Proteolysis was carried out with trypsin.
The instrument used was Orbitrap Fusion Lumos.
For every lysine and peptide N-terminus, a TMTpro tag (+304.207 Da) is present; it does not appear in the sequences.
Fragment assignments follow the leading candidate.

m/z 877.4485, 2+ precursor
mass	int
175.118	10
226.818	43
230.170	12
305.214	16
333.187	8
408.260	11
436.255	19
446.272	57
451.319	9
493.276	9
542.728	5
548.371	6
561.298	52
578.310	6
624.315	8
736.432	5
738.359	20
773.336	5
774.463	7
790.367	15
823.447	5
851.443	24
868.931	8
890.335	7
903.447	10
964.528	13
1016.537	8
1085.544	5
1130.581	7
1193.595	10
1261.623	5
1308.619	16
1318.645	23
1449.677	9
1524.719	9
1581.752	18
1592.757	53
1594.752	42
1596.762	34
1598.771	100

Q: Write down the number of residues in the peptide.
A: Length: 13 residues.

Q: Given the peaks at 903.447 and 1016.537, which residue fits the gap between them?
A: Observed 113.090, residue mass 113.084, matched to leucine or isoleucine (L/I).

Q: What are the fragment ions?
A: 446.272 -> y4+, 561.298 -> y5+, 851.443 -> b5+, 1318.645 -> y12+, 738.359 -> b4+, 436.255 -> b1+, 1308.619 -> b9+, 305.214 -> intact tag, 790.367 -> y7+, 964.528 -> b6+, 408.260 -> a1+, 1193.595 -> b8+, 903.447 -> y8+, 175.118 -> y1+, 493.276 -> b2+, 333.187 -> y3+, 868.931 -> precursor-NH3++, 1016.537 -> y9+, 624.315 -> b3+, 1130.581 -> y10+, 823.447 -> a5+, 1261.623 -> y11+, 773.336 -> y7-NH3+

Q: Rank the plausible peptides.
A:
1) MGMNIINDDITGR: near certain